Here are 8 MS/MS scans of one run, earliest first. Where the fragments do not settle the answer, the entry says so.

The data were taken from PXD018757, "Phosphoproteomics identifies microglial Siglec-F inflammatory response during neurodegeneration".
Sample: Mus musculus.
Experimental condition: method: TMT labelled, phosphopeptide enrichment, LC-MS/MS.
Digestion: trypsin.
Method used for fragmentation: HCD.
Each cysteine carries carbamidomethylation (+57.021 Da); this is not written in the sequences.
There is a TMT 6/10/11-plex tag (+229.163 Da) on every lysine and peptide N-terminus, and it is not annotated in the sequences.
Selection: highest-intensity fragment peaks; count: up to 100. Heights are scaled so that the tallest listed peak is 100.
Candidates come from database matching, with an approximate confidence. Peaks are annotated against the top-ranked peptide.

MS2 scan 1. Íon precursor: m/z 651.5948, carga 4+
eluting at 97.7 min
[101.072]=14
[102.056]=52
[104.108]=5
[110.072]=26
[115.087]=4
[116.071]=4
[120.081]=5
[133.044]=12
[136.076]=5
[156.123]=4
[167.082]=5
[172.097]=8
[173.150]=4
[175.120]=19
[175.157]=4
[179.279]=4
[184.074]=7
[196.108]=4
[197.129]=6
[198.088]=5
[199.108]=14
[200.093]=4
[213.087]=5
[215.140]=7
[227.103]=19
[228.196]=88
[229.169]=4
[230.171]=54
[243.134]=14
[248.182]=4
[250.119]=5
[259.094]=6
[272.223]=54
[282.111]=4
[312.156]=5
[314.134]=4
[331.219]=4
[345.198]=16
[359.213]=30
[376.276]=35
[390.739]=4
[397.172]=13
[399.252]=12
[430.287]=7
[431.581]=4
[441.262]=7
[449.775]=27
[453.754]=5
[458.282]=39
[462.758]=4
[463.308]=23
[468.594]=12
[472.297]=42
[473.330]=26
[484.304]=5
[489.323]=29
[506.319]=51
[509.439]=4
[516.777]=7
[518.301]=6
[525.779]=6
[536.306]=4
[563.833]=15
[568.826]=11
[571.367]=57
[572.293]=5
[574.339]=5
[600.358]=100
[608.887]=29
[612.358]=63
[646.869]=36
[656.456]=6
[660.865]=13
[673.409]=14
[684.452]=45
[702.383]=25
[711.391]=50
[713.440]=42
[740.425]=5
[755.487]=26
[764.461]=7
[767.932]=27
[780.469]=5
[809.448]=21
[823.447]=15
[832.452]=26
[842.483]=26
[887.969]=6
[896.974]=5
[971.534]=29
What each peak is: y1 at 175.120 | y4^2 at 399.252 | y5^2 at 449.775 | y6^2 at 506.319 | y7^2 at 563.833 | y8^2 at 612.358 | b1 at 359.213 | b2 at 472.297 | b3 at 600.358 | b4 at 713.440 | b5 at 842.483 | b6 at 971.534 | y4-NH3 at 780.469 | y4-NH3^2 at 390.739 | y5-NH3^2 at 441.262 | y9-H3PO4^2 at 646.869 | y10-H3PO4^2 at 711.391 | y11-H3PO4^2 at 767.932 | y12-H3PO4^2 at 832.452 | y13-H3PO4^2 at 896.974 | a1 at 331.219 | immonium Q at 101.072 | immonium E at 102.056 | immonium H at 110.072 | tag ion at 230.171
Sequence: ELQLEELES(ph)PDITHQKR
How sure: 0.99
Calculated monoisotopic mass: 2602.3409 Da
Cleavages seen: 12 of 16
Neutral mass: 2602.350 Da
Stretches of unproven order: L7-S9, H14-K16

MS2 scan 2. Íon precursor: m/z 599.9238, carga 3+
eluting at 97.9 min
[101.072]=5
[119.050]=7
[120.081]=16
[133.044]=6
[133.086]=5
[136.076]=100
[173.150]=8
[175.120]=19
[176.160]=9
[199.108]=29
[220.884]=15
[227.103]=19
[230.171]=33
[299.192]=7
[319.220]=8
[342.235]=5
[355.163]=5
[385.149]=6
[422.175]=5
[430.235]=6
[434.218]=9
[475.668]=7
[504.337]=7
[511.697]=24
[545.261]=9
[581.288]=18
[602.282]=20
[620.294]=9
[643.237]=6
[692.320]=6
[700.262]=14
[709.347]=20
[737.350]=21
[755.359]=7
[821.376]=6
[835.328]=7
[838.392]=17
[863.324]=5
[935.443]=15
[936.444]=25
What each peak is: y1 at 175.120 | y3 at 434.218 | y4 at 581.288 | y5 at 709.347 | y6 at 838.392 | y7 at 935.443 | b3 at 643.237 | b4 at 700.262 | b5 at 863.324 | y5-NH3 at 692.320 | b2-H3PO4 at 430.235 | b3-H3PO4 at 545.261 | b4-H3PO4 at 602.282 | a5 at 835.328 | internal PE-CO at 199.108 | internal PE at 227.103 | internal PEQ at 355.163 | immonium Q at 101.072 | immonium F at 120.081 | immonium C(cam) at 133.044 | immonium Y at 136.076 | tag ion at 230.171
Sequence: S(ph)MDGYPEQFCVR
How sure: 0.99
Calculated monoisotopic mass: 1796.7466 Da
Cleavages seen: 8 of 11
Neutral mass: 1796.750 Da
Stretches of unproven order: S1-D3, C10-V11

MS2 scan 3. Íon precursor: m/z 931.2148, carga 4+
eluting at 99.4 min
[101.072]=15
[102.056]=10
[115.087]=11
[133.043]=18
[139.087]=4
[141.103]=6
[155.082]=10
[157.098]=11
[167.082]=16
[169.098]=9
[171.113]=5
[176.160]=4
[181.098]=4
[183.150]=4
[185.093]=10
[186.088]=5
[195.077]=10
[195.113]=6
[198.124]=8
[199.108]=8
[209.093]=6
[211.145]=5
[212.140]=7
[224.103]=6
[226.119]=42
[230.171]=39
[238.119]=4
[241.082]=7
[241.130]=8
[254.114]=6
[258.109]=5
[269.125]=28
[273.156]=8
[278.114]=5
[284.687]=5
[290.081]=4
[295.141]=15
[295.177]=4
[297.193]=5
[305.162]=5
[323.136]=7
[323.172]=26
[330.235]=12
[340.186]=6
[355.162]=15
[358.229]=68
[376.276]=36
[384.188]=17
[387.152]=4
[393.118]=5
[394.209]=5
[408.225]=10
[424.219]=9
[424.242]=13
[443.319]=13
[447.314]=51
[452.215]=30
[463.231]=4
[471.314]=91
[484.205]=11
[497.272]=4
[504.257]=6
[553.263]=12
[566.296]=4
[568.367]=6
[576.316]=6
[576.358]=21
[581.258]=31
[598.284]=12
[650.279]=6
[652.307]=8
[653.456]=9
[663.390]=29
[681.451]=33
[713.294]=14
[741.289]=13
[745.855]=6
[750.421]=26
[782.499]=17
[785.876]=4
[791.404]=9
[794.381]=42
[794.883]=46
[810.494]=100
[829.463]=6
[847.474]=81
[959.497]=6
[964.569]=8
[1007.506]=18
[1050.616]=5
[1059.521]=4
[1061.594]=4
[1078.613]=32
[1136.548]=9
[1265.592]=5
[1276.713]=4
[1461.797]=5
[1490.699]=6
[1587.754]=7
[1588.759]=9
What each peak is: y1 at 376.276 | y2 at 447.314 | y3 at 576.358 | y4 at 663.390 | y5 at 750.421 | y6 at 847.474 | y6^2 at 424.242 | y7 at 1007.506 | y7^2 at 504.257 | y8 at 1136.548 | y9 at 1265.592 | y11 at 1490.699 | y11^2 at 745.855 | y12 at 1587.754 | y12^2 at 794.381 | b1 at 358.229 | b2 at 471.314 | b3 at 568.367 | b4 at 681.451 | b5 at 810.494 | b7 at 964.569 | b8 at 1078.613 | b10 at 1276.713 | b12 at 1461.797 | y6-H2O at 829.463 | b8-NH3 at 1061.594 | a1 at 330.235 | a2 at 443.319 | a4 at 653.456 | a5 at 782.499 | a8 at 1050.616 | internal PA-CO at 141.103 | internal PG at 155.082 | internal PS-CO at 157.098 | internal PS-H2O at 167.082 | internal PA at 169.098 | internal PT-CO at 171.113 | internal PT-H2O at 181.098 | internal LP-CO at 183.150 | internal PS at 185.093 | internal GQ at 186.088 | internal PP at 195.113 | internal PQ-CO at 198.124 | internal PT at 199.108 | internal LP at 211.145 | internal PQ at 226.119 | internal QE at 258.109 | internal PGN at 269.125 | internal EC at 290.081 | internal PQP at 323.172 | internal PLE at 340.186 | internal PQE at 355.162 | internal PTGQ at 384.188 | internal QEE at 387.152 | internal S(ph)PQ at 393.118 | internal PQPA at 394.209 | internal PPQE at 452.215 | internal PQEE at 484.205 | internal PTGQI at 497.272 | internal PPQEE at 581.258 | internal PPQEEC at 741.289 | immonium Q at 101.072 | immonium E at 102.056 | immonium C(cam) at 133.043 | tag ion at 230.171 | y12^2 iso1 at 794.883 | y12 iso1 at 1588.759
Sequence: QLPLEPGNPTGQIS(ph)PQPAPPQEECPSSEAK
How sure: 0.99
Calculated monoisotopic mass: 3720.8112 Da
Cleavages seen: 20 of 29
Neutral mass: 3720.830 Da
Stretches of unproven order: P6-G7, P9-T10, G11-Q12, I13-A18, P20-Q21

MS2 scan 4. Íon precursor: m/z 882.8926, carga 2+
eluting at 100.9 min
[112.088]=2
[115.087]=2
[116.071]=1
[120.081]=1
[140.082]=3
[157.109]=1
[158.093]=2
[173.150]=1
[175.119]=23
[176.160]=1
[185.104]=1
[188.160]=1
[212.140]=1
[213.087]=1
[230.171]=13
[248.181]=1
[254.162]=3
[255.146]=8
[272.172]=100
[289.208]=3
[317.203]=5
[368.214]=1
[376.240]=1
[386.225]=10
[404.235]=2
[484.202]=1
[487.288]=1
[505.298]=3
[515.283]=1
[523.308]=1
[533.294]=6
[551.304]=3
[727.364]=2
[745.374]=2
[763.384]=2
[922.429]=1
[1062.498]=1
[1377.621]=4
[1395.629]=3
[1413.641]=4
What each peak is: y1 at 175.119 | y2 at 272.172 | b1 at 317.203 | b2 at 404.235 | b3 at 551.304 | b5 at 763.384 | y1-H2O at 157.109 | y1-NH3 at 158.093 | y2-H2O at 254.162 | y2-NH3 at 255.146 | b2-H2O at 386.225 | b3-H2O at 533.294 | b5-H2O at 745.374 | b8-H3PO4 at 1062.498 | b11-H3PO4 at 1395.629 | a1 at 289.208 | a2 at 376.240 | a3 at 523.308 | internal PD at 213.087 | immonium R-NH3 at 112.088 | immonium F at 120.081 | tag ion at 230.171
Sequence: SSFPDS(ph)TEAFDPR
How sure: 0.50
Alternatives: SSFPDST(ph)EAFDPR 0.30; SS(ph)FPDSTEAFDPR 0.15
Neutral mass: 1763.771 Da

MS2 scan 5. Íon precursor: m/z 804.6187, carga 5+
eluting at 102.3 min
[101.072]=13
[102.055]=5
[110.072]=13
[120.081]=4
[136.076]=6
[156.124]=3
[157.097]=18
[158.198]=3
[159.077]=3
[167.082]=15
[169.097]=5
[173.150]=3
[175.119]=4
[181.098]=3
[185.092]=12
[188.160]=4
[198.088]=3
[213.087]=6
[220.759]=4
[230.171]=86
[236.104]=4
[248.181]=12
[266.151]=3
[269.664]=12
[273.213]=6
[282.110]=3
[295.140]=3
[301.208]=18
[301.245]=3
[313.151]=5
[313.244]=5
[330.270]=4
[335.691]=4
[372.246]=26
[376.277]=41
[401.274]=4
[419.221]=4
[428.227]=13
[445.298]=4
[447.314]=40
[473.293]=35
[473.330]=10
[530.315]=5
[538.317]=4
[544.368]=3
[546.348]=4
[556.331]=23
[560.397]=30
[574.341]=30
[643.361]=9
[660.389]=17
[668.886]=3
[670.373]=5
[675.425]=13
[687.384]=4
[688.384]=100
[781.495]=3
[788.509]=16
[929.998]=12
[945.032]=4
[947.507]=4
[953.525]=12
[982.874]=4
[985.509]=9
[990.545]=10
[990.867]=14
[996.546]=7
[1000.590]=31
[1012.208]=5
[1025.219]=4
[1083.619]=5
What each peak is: y1 at 376.277 | y2 at 447.314 | y3 at 560.397 | y4 at 675.425 | y5 at 788.509 | y7 at 1000.590 | b1 at 301.208 | b2 at 372.246 | b3 at 473.293 | b4 at 574.341 | b5 at 688.384 | y8-H3PO4 at 1083.619 | b4-H2O at 556.331 | b5-H2O at 670.373 | a1 at 273.213 | a3 at 445.298 | a4 at 546.348 | a5 at 660.389 | internal PS-CO at 157.097 | internal PS-H2O at 167.082 | internal PS at 185.092 | internal PD at 213.087 | internal TNP-H2O at 295.140 | internal TNP at 313.151 | immonium Q at 101.072 | immonium E at 102.055 | immonium F at 120.081 | tag ion at 230.171
Sequence: AATTNPSQGEDLKM(ox)DEGNFKT(ph)PDIDLAK
How sure: 0.65
Alternatives: AATTNPS(ph)QGEDLKM(ox)DEGNFKTPDIDLAK 0.25
Neutral mass: 4018.057 Da

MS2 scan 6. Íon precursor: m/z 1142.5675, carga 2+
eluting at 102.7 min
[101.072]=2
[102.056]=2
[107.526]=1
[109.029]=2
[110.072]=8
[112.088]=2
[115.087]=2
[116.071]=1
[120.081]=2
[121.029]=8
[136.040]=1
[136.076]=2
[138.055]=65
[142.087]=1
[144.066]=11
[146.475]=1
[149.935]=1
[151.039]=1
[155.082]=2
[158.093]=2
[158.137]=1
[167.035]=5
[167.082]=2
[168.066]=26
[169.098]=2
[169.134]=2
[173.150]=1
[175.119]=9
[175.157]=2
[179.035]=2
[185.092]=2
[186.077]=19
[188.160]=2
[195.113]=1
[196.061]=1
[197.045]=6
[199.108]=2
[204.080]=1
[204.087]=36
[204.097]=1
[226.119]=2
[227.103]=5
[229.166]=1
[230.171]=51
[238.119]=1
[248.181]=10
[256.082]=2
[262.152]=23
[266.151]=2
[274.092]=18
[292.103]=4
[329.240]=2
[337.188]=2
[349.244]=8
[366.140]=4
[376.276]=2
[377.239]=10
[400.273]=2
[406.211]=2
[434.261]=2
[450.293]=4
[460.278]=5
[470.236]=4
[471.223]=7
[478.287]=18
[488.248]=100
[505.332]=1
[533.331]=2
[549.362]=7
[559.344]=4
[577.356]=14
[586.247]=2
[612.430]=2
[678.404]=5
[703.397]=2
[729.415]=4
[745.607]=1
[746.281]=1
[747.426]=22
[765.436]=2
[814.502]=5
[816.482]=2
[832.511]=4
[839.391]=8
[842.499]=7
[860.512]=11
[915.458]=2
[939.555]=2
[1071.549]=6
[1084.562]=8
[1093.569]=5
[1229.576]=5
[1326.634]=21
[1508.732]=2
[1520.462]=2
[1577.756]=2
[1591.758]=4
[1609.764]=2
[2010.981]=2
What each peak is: y1 at 175.119 | y2 at 262.152 | y4 at 488.248 | y13 at 1229.576 | y14 at 1326.634 | b1 at 377.239 | b2 at 478.287 | b3 at 577.356 | b4 at 678.404 | y1-NH3 at 158.093 | y4-H2O at 470.236 | y4-NH3 at 471.223 | y5-NH3 at 586.247 | y16-H3PO4 at 1508.732 | b2-H2O at 460.278 | b3-H2O at 559.344 | b5-H3PO4 at 747.426 | b6-H3PO4 at 860.512 | a1 at 349.244 | a2 at 450.293 | a3 at 549.362 | precursor-H3PO4^2 at 1093.569 | internal PA at 169.098 | internal PP at 195.113 | internal PE-CO at 199.108 | internal PE at 227.103 | internal PPA at 266.151 | internal PPAA at 337.188 | immonium E at 102.056 | immonium R-NH3 at 112.088 | immonium F at 120.081 | tag ion at 230.171
Sequence: FTVTS(ph)LPPAASAASADPESR
How sure: 0.98
Calculated monoisotopic mass: 2283.0987 Da
Cleavages seen: 9 of 19
Neutral mass: 2283.120 Da
Stretches of unproven order: S5-L6, P8-D16, P17-E18

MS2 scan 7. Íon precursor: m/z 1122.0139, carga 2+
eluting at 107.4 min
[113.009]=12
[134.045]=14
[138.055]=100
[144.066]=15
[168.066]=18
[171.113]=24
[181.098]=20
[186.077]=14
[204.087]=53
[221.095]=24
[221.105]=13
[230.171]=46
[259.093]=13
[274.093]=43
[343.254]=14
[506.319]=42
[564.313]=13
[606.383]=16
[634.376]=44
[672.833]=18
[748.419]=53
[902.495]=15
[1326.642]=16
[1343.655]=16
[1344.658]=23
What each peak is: y1 at 134.045 | b1 at 343.254 | b2 at 506.319 | b3 at 634.376 | b5 at 748.419 | b7 at 902.495 | b14-H3PO4 at 1343.655 | a3 at 606.383 | tag ion at 230.171 | b14-H3PO4 iso1 at 1344.658
Sequence: LYQGGPGGGGSS(ph)GGPTIEEVD
How sure: 0.45
Alternatives: LYQGGPGGGGS(ph)SGGPTIEEVD 0.40
Neutral mass: 2242.013 Da

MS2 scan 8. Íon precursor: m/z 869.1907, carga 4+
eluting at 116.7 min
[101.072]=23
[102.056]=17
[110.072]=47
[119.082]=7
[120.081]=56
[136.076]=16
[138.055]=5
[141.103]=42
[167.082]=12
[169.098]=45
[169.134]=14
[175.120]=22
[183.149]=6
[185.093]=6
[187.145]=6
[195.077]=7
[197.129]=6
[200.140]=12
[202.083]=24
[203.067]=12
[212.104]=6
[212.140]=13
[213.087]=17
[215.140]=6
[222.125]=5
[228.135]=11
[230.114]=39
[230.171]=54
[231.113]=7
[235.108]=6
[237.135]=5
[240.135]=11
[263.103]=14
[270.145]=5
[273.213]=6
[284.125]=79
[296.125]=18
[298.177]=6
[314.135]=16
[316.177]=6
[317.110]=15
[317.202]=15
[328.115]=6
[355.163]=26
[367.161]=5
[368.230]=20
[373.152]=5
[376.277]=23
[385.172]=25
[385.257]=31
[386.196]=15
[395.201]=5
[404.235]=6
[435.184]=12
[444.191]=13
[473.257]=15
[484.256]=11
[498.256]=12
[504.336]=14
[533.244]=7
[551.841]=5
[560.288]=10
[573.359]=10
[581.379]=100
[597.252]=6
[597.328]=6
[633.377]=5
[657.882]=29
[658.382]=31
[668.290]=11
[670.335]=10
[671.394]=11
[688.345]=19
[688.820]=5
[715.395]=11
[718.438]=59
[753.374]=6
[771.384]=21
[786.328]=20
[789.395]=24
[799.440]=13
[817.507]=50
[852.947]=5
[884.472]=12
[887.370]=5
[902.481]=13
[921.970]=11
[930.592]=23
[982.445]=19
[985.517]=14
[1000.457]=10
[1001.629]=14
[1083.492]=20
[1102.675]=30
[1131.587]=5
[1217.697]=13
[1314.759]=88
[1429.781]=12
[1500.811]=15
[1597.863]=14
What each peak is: y1 at 175.120 | y3 at 385.257 | y5 at 581.379 | y6 at 718.438 | y7 at 817.507 | y8 at 930.592 | y9 at 1001.629 | y10 at 1102.675 | y10^2 at 551.841 | y10^3 at 368.230 | y11 at 1217.697 | y12 at 1314.759 | y12^2 at 657.882 | y13 at 1429.781 | y13^2 at 715.395 | y14 at 1500.811 | y15 at 1597.863 | y15^2 at 799.440 | b1 at 317.202 | b2 at 404.235 | b5 at 786.328 | b6 at 887.370 | b7 at 1000.457 | b3-H3PO4 at 473.257 | b4-H3PO4 at 560.288 | b5-H3PO4 at 688.345 | b6-H3PO4 at 789.395 | b7-H3PO4 at 902.481 | b7-H2O at 982.445 | b8-H2O at 1083.492 | b9-H3PO4 at 1131.587 | internal AP-CO at 141.103 | internal AP at 169.098 | internal PV-CO at 169.134 | internal DP-CO at 185.093 | internal TL-CO at 187.145 | internal PV at 197.129 | internal NI-CO at 200.140 | internal SN at 202.083 | internal DS at 203.067 | internal QT-H2O at 212.104 | internal DP at 213.087 | internal TL at 215.140 | internal NI at 228.135 | internal QT at 230.114 | internal FD-CO at 235.108 | internal VH at 237.135 | internal APA at 240.135 | internal FD at 263.103 | internal PAD at 284.125 | internal PDT-H2O at 296.125 | internal PDT at 314.135 | internal DSN at 317.110 | internal DPD at 328.115 | internal APAD at 355.163 | internal PDTA at 385.172 | internal PDTAI at 498.256 | internal PADPDT at 597.252 | internal PDTAIV at 597.328 | immonium Q at 101.072 | immonium H at 110.072 | immonium F at 120.081 | tag ion at 230.171 | y12^2 iso1 at 658.382
Sequence: SSS(ph)SQTLTQFDSNIAPADPDTAIVHPVPIR
How sure: 0.80
Alternatives: SSSS(ph)QTLTQFDSNIAPADPDTAIVHPVPIR 0.15; SS(ph)SSQTLTQFDSNIAPADPDTAIVHPVPIR 0.05
Neutral mass: 3472.734 Da